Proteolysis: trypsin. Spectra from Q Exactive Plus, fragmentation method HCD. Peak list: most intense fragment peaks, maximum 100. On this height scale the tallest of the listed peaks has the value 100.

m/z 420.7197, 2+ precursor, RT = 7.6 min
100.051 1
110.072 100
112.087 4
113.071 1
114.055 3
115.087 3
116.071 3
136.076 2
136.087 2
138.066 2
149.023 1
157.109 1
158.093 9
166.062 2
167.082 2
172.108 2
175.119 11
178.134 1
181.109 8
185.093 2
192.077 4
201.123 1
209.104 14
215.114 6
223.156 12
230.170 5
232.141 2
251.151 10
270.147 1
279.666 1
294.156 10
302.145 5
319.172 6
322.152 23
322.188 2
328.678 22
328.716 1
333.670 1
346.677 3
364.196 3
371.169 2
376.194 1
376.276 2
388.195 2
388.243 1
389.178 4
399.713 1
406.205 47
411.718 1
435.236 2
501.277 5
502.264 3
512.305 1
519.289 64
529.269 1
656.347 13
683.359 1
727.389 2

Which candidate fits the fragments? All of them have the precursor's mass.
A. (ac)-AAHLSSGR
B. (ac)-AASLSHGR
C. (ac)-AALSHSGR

A
How many b and y ions does each candidate match? 13 for A, 9 for B and 10 for C.

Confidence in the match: secure
Ion assignments: imm(H) = 110.072 | imm(R-NH3) = 112.087 | b1 = 114.055 | y1-H2O = 157.109 | y1-NH3 = 158.093 | b2-H2O = 167.082 | y1 = 175.119 | internal-AH-CO = 181.109 | b2 = 185.093 | internal-LS = 201.123 | internal-AH = 209.104 | y2-NH3 = 215.114 | internal-HL-CO = 223.156 | y2 = 232.141 | internal-HL = 251.151 | a3 = 294.156 | y3-NH3 = 302.145 | y3 = 319.172 | b3 = 322.152 | internal-AHL = 322.188 | y6++ = 328.678 | y7++ = 364.196 | y4-H2O = 388.195 | y4-NH3 = 389.178 | y4 = 406.205 | precursor-H2O++ = 411.718 | b4 = 435.236 | y5-H2O = 501.277 | y5-NH3 = 502.264 | y5 = 519.289 | y6 = 656.347 | y7 = 727.389